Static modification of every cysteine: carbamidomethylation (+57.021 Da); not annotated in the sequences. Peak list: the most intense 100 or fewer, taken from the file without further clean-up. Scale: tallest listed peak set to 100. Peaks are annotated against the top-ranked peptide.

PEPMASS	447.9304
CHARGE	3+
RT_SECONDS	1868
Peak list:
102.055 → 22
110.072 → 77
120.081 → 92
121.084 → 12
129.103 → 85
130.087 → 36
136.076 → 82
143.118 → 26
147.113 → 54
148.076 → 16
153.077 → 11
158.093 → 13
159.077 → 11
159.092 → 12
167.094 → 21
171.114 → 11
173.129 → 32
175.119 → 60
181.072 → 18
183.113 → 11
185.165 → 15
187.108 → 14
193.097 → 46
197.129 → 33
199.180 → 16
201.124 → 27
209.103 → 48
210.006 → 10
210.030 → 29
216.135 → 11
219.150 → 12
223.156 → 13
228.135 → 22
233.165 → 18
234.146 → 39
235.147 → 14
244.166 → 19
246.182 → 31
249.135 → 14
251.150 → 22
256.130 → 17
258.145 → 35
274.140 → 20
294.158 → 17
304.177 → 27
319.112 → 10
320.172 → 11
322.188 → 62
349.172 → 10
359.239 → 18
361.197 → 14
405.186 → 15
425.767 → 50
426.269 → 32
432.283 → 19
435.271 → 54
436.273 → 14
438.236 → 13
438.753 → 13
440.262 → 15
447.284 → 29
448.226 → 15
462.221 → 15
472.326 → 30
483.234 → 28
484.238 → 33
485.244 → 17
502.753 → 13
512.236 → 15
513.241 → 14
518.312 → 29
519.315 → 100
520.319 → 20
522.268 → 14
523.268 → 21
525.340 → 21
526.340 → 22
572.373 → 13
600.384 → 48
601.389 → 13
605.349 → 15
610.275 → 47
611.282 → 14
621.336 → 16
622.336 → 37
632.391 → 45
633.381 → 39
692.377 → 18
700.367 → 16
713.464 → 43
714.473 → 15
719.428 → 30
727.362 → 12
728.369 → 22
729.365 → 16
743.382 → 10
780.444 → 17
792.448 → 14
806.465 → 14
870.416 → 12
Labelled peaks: y5 519.315 | y1-H2O 129.103 | Imm-H 110.072 | b3 322.188 | b4 435.271 | y1 147.113 | b2 209.103 | y6 632.391 | y1-NH3 130.087 | y3++ 173.129 | y2 246.182 | y7 719.428 | b5-H2O 518.312 | b3-H2O 304.177 | internal SSV 274.140 | y5 isotope 520.319 | y4 432.283 | b7-H2O 692.377 | internal SSV-H2O 256.130 | b6-H2O 605.349 | y8 806.465 | b4 isotope 436.273
Interpretation: HALLTSSLSSVVK, 99%
Calculated monoisotopic mass: 1340.7664 Da
Error: +2.2 ppm
Intensity explained: 33%
Bond coverage: 11 of 12
Taxon: Toxoplasma gondii
Neutral mass: 1340.769 Da
Stretches of unproven order: H1-A2

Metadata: Source organism: Toxoplasma gondii GT1. The study characterises Daughter Cell Scaffold proteins (DCS1, DCS2, PP2A-B2/DCS3) needed for cytokinetic abscission in Toxoplasma gondii tachyzoites. HA-tagged auxin-degradable strains and the parental Tir1 strain were used in anti-HA co-immunoprecipitations, with input and bound fractions analysed by mass spectrometry to find interacting partners. Sample conditions: material: tachyzoites. The digestion used trypsin. The data come from Q Exactive.